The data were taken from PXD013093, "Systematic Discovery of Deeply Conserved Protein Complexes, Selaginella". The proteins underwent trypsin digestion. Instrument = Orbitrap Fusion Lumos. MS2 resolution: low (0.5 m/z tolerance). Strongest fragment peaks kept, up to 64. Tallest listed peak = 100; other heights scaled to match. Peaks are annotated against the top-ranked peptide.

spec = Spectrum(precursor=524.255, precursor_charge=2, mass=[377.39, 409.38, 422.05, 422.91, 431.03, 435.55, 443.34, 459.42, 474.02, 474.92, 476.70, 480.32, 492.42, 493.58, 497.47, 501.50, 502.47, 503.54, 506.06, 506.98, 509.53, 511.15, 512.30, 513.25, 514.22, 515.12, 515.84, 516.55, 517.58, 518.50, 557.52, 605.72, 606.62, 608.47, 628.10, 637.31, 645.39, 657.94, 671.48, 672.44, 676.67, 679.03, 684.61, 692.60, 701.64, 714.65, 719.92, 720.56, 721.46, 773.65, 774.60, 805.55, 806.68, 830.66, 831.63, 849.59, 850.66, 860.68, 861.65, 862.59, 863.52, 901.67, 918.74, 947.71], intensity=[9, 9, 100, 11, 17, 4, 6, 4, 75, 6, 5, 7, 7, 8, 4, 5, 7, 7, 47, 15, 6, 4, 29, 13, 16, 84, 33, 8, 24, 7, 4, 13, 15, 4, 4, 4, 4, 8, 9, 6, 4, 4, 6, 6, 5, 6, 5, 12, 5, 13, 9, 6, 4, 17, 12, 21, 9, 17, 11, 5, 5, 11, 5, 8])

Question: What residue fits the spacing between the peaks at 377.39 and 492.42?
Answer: The step is 115.03; aspartate (D) has residue mass 115.03 and matches it.

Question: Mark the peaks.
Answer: y3 +VMK (377.39), y4 +D (492.42), y6 +DI (720.56), y7 +E (849.59), y8++ +P (474.02), b4 (443.34), b6 +ID (671.48), b8 +VM (901.67), parent-H2O++ (515.12), y6 isotope (721.46), y7 isotope (850.66)

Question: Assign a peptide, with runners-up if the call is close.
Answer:
1. TPEDIDVMK, 99%

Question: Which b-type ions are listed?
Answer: b4, b6 and b8.